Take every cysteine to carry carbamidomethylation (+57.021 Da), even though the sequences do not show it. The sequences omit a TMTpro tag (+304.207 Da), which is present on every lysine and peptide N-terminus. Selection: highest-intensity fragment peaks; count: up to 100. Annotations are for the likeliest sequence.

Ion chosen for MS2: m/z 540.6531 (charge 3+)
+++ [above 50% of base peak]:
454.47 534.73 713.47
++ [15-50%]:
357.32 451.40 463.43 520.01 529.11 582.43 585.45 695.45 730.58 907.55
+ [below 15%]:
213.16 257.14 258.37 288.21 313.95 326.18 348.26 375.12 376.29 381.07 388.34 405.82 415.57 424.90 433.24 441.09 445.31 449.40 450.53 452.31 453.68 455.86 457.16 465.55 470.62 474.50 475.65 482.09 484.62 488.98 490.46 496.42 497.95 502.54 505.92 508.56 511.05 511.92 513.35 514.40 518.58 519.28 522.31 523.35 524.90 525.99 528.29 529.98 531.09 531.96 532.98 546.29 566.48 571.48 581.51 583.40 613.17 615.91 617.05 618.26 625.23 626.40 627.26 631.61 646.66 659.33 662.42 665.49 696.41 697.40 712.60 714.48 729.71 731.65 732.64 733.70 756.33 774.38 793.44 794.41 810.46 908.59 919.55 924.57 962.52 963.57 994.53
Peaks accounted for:
- 451.40: y1 +K
- 582.43: y2 +M
- 695.45: y3 +L
- 907.55: y5 +PD
- 454.47: y5++
- 994.53: y6 +S
- 497.95: y6++
- 415.57: y8+++ +HL
- 376.29: b1 +A
- 513.35: b2 +H
- 626.40: b3 +L
- 313.95: b3++
- 713.47: b4 +S
- 357.32: b4++
- 463.43: b6++ +PD
- 520.01: b7++ +L
- 585.45: b8++ +M
- 534.73: prec-H2O+++
- 452.31: y1 iso1
- 514.40: b2 iso1
- 583.40: y2 iso1
- 627.26: b3 iso1
- 696.41: y3 iso1
- 714.48: b4 iso1
- 908.59: y5 iso1
Leading candidate: AHLSPDLMK
Confidence: high, 99%
Alternatives: none close
Formula: C60[13C]14H124N14[15N]4O19S
Monoisotopic mass: 1618.9362 Da
Error: +0.8 ppm
Intensity explained: 62%
Backbone bonds with an ion: 7 of 8
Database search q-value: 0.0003
Order taken from the database: P5-D6

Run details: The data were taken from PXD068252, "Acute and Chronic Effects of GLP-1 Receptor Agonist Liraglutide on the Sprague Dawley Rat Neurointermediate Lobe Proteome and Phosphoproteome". The origin of the sample is Rattus norvegicus. The sample: material: neurointermediate lobe of pituitary; strain: Sprague Dawley; fraction: 12. The proteins were cleaved with trypsin. MS instrument: Orbitrap Fusion Lumos | fragmentation: CID. Expect fragment mass errors of up to 0.5 m/z.